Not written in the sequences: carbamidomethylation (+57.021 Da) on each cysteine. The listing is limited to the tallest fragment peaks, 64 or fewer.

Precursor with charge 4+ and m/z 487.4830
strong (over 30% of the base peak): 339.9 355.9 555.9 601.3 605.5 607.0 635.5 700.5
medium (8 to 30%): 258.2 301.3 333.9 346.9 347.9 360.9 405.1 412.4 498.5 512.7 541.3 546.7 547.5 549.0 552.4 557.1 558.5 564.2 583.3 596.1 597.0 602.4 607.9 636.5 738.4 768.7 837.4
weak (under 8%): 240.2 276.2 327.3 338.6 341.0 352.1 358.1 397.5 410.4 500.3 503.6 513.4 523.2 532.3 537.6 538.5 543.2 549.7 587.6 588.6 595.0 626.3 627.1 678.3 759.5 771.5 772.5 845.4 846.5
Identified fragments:
* 412.4 = y3
* 541.3 = y4
* 678.3 = y5
* 339.9 = y5^2
* 498.5 = y8^2
* 555.9 = y9^2
* 605.5 = y10^2
* 607.0 = y15^3
* 500.3 = b4
* 601.3 = b5
* 301.3 = b5^2
* 738.4 = b6
* 837.4 = b7
* 635.5 = b11^2
* 768.7 = b13^2
* 558.5 = b14^3
* 523.2 = y4-18
* 583.3 = b5-18
* 258.2 = a2 or y2-17
* 512.7 = b9^2 or b13^3
* 602.4 = b5 M+1
Best match: ERLTTHVDAMDHEHQK
Match confidence: firm, 99%
Molecular formula: C80H127N27O28S; Precursor mass error: -1.8 ppm; Share of listed intensity explained: 53%; Taxon: Bdellovibrio bacteriovorus; Measured neutral mass: 1945.903 Da

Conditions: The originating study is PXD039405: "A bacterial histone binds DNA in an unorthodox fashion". Experimental condition: organism: Bdellovibrio bacteriovorus; material: cells; extract: sucrose gradient top fraction (soluble cytosolic proteins); method: LTQ Orbitrap Velos, CID, 120 min stepped gradient. Peptides were produced with trypsin as the protease. Peptides were fragmented with CID. MS2 resolution: low (0.5 m/z tolerance).